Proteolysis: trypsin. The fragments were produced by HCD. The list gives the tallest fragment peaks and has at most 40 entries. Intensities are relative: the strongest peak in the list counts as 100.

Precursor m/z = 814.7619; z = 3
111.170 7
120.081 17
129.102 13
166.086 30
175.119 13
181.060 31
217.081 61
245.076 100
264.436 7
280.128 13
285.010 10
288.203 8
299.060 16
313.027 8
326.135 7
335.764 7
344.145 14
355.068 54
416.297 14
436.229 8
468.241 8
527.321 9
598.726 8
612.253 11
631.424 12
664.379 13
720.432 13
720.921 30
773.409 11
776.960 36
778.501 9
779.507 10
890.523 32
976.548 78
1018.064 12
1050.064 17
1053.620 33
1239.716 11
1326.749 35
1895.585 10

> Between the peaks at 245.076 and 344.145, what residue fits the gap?
Gap of 99.069 observed, consistent with residue mass 99.068 for valine (V).

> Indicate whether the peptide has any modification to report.
Yes. Present: oxidation on M4.

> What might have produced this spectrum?
DEVM(ox)GDNLLLSSVFQFSKKIR
ID confidence: 99%
Could also be: none

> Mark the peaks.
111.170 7 none
120.081 17 immonium F
129.102 13 none
166.086 30 none
175.119 13 y1
181.060 31 none
217.081 61 a2
245.076 100 b2
264.436 7 none
280.128 13 none
285.010 10 none
288.203 8 y2
299.060 16 none
313.027 8 none
326.135 7 b3-H2O
335.764 7 none
344.145 14 b3
355.068 54 none
416.297 14 y3
436.229 8 none
468.241 8 none
527.321 9 y8++
598.726 8 none
612.253 11 none
631.424 12 y5
664.379 13 none
720.432 13 y12++
720.921 30 none
773.409 11 none
776.960 36 y13++
778.501 9 y6
779.507 10 none
890.523 32 y15++
976.548 78 y17++
1018.064 12 y18-CH4SO++
1050.064 17 y18++
1053.620 33 y8
1239.716 11 y10
1326.749 35 y11
1895.585 10 none

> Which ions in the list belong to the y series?
y1, y2, y3, y5, y6, y8, y10, y11, y12, y13, y15, y17 and y18.

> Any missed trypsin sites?
2, C-terminal to K18 and K19.

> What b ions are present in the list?
b2 and b3.

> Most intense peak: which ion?
m/z 245.076 is due to b2, that is, the first 2 residues (DE), charge 1+.